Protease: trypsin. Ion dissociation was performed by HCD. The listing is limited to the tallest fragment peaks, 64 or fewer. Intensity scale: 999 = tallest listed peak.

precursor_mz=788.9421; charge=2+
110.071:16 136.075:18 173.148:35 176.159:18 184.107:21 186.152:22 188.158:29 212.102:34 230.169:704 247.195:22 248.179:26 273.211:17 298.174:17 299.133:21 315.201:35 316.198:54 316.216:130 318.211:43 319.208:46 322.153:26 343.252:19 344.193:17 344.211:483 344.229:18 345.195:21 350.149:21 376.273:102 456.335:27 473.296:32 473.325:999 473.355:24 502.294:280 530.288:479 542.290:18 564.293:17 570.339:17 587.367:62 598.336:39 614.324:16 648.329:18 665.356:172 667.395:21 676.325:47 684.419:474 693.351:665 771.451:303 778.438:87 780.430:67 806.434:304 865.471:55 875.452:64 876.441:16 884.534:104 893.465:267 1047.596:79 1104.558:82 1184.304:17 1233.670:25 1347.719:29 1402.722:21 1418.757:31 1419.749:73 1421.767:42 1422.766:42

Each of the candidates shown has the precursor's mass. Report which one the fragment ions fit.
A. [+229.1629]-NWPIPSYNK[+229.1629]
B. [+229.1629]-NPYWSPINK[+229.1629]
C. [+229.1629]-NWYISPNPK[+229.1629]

Candidate C, [+229.1629]-NWYISPNPK[+229.1629].

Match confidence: near certain, 99%
Fragment ions:
y1 +K[+229.1629]	376.27
y2 +P	473.33
y3 +N	587.37
y4 +P	684.42
y5 +S	771.45
y6 +I	884.53
y7 +Y	1047.60
y8 +W	1233.67
b1 +[+229.1629]-N	344.21
b2 +W	530.29
b3 +Y	693.35
b4 +I	806.43
b5 +S	893.47
b7 +PN	1104.56
y3-NH3	570.34
y4-NH3	667.40
b3-NH3	676.33
b5-H2O	875.45
b5-NH3	876.44
a1	316.22
a2	502.29
a3	665.36
a4	778.44
a5	865.47
precursor-NH3++	780.43
internal PN-CO	184.11
internal PN	212.10
internal ISP	298.17
internal SPN	299.13
internal WY-CO	322.15
internal WY	350.15
imm. Y	136.08
tag ion	230.17